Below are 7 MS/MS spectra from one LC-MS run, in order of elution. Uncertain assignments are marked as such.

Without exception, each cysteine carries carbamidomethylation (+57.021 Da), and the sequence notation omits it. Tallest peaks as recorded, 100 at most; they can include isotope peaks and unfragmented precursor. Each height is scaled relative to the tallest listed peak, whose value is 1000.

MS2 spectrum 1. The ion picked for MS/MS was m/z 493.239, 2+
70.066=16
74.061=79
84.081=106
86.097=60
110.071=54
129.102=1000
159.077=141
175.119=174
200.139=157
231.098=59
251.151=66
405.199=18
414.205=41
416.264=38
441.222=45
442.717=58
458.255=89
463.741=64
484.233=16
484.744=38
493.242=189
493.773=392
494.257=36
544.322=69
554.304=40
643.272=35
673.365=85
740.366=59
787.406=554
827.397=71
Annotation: 175.119 is y1, 441.222 is y3, 554.304 is y4, 740.366 is y6, 827.397 is y7, 414.205 is y7^2, 442.717 is y8^2, 159.077 is b2, 405.199 is y7-H2O^2, 74.061 is a1, 484.233 is precursor-H2O^2, 493.242 is precursor^2, 86.097 is imm L/I, 110.071 is imm H
Candidates, best first:
  TGSGELHER: 0.99
Source protein: Crossover junction endodeoxyribonuclease RuvC (ruvC, Q88NJ2); Measured neutral mass: 984.463 Da

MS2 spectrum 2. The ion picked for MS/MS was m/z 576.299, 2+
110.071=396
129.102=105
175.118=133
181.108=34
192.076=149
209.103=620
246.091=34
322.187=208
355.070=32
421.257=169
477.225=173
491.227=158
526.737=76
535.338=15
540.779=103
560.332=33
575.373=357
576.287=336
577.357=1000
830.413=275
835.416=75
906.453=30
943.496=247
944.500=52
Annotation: 175.118 is y1, 830.413 is y7, 943.496 is y8, 540.779 is y9^2, 209.103 is b2, 322.187 is b3, 906.453 is b8, 181.108 is a2, 110.071 is imm H, 944.500 is y8 iso1
Candidates, best first:
  AHLQQAEQAR: 0.99
Source protein: Zinc protease protein (PP_0093, Q88RN6); Measured neutral mass: 1150.583 Da

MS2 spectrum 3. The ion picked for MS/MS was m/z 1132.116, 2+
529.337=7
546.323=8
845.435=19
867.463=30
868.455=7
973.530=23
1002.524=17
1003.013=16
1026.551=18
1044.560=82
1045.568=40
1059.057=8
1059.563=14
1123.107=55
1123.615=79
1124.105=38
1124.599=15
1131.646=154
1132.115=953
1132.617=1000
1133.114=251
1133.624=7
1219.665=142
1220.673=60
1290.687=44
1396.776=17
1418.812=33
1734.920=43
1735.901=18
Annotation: 546.323 is y5, 867.463 is y8, 1219.665 is y12, 1290.687 is y13, 1418.812 is y14, 1734.920 is y17, 529.337 is b5, 845.435 is b8, 973.530 is b9, 1044.560 is b10, 1396.776 is b14, 1002.524 is b20^2, 1059.057 is b21^2, 1026.551 is b10-H2O, 1123.107 is precursor-H2O^2, 1132.115 is precursor^2, 1045.568 is b10 iso1, 1059.563 is b21^2 iso1, 1123.615 is precursor-H2O^2 iso1, 1132.617 is precursor^2 iso1, 1133.114 is precursor^2 iso2, 1133.624 is precursor^2 iso3, 1220.673 is y12 iso1
Candidates, best first:
  SKTVINSDKAPAAIGTYSQAIK: 0.90
Source protein: Aminoacrylate/iminopropionate hydrolase/deaminase (ridA, Q88C80); Measured neutral mass: 2262.217 Da

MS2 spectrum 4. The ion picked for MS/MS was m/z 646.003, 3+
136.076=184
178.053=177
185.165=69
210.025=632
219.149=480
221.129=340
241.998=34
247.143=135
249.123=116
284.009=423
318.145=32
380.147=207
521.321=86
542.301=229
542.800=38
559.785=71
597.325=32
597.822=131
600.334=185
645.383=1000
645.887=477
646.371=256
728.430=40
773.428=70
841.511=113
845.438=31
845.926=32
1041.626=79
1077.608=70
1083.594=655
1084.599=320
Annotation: 773.428 is y6, 1083.594 is y9, 542.301 is y9^2, 845.438 is y14^2, 247.143 is b2, 597.325 is y10-H2O^2, 597.822 is y10-NH3^2, 219.149 is a2, 221.129 is internal-FT-CO, 249.123 is internal-FT, 380.147 is internal-TDY, 136.076 is imm Y, 542.800 is y9^2 iso1, 1084.599 is y9 iso1
Candidates, best first:
  VFTDYVQPNVQVDQKR: 0.60
Measured neutral mass: 1934.987 Da

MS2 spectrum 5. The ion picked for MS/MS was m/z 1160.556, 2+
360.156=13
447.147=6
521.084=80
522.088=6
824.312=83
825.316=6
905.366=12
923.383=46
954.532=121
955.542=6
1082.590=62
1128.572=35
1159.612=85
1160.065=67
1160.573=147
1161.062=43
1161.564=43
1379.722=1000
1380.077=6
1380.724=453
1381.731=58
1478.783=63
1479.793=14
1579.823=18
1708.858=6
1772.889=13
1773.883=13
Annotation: 954.532 is y9, 1082.590 is y10, 1379.722 is y13, 1478.783 is y14, 1579.823 is y15, 447.147 is b4-H2O, 824.312 is b7-H2O, 923.383 is b8-H2O, 825.316 is b7-H2O iso1, 955.542 is y9 iso1, 1380.724 is y13 iso1, 1381.731 is y13 iso2, 1479.793 is y14 iso1
Candidates, best first:
  DDFSFETVPAEQPGEGQVLVR: 0.85
Source protein: Alcohol dehydrogenase, zinc-containing (PP_1816, Q88LW1); Measured neutral mass: 2319.097 Da

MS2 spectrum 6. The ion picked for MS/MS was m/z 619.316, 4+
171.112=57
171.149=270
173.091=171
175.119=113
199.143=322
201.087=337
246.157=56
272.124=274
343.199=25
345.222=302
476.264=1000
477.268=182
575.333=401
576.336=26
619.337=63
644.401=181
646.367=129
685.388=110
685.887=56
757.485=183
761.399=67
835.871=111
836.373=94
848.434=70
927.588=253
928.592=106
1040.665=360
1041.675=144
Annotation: 175.119 is y1, 246.157 is y2, 345.222 is y3, 476.264 is y4, 575.333 is y5, 646.367 is y6, 761.399 is y7, 848.434 is y8, 201.087 is b2, 272.124 is b3, 173.091 is a2, 171.112 is internal-AV, 343.199 is internal-IAAS, 477.268 is y4 iso1, 576.336 is y5 iso1
Candidates, best first:
  AEAVADDETLDKLIAASDAVMVAR: 0.90
Source protein: Pyruvate kinase (pykA, Q88N54); Measured neutral mass: 2473.235 Da

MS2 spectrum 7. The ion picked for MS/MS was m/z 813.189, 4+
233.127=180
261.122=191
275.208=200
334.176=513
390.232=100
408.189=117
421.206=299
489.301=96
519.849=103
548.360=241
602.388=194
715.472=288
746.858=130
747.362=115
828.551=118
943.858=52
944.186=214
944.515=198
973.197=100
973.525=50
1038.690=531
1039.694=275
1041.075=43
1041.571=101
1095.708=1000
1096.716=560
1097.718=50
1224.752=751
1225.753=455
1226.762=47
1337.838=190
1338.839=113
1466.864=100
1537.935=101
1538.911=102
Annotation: 275.208 is y2, 390.232 is y3, 489.301 is y4, 602.388 is y5, 715.472 is y6, 828.551 is y7, 1038.690 is y9, 519.849 is y9^2, 1095.708 is y10, 548.360 is y10^2, 1224.752 is y11, 1337.838 is y12, 1466.864 is y13, 1537.935 is y14, 1041.075 is y19^2, 943.858 is y25^3, 334.176 is b3, 421.206 is b4, 233.127 is internal-PY-CO, 261.122 is internal-PY, 408.189 is internal-PYF, 1039.694 is y9 iso1, 1041.571 is y19^2 iso1, 1096.716 is y10 iso1, 1097.718 is y10 iso2, 1225.753 is y11 iso1, 1226.762 is y11 iso2, 1338.839 is y12 iso1
Candidates, best first:
  GYLSPYFVNKPDTMVAELEGPLLLLVDKK: 0.99
Source protein: Chaperonin GroEL (groEL, Q88N55); Measured neutral mass: 3248.727 Da

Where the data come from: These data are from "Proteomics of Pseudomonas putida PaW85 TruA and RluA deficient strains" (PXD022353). Species: Pseudomonas putida KT2440. Conditions of this sample: strain: PaW85 (KT2440 isogenic); material: whole cells; genotype: truA deletion; medium: M9 glucose + casamino acids; time: mid-log phase. Digestion of the proteins employed trypsin. Mass spectrometer: LTQ Orbitrap XL.